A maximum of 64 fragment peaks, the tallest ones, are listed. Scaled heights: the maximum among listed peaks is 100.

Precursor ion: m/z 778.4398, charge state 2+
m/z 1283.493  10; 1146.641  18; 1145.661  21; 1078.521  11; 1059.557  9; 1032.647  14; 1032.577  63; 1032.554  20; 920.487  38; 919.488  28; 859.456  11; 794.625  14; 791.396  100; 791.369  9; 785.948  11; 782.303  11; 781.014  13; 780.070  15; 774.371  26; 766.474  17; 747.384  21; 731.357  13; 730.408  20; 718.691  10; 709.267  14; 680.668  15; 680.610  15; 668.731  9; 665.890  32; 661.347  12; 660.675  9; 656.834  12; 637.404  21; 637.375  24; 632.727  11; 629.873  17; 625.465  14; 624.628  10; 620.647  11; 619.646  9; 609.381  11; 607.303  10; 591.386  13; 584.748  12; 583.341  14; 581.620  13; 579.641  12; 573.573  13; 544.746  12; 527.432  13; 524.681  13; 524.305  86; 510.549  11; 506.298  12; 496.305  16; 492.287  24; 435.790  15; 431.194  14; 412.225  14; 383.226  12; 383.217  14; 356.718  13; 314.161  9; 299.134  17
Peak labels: 492.287 y4 | 607.303 y5 +D | 791.396 y7 +PS | 919.488 y8 +K | 1032.577 y9 +I | 1145.661 y10 +I | 629.873 y11^2 +I | 524.305 b5 | 637.375 b6 +I | 774.371 y7-NH3 | 506.298 b5-H2O
Possible sequences:
1. PEAIIIKPSDIFGR (90%)
Chemical formula: C72H118N18O20 | Calculated monoisotopic mass: 1554.8770 Da | Error: -7.7 ppm | Explained intensity: 36% | Backbone bonds with an ion: 7 of 13 | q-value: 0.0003 | Measured neutral mass: 1554.865 Da | Order not shown by the fragments: P1-A3, P8-S9, I11-R14

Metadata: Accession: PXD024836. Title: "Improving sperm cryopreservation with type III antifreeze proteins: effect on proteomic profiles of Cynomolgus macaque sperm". Experimental condition: organism: Macaca fascicularis; material: sperm. The protease here was trypsin. Measurements were performed with timsTOF Pro as the instrument.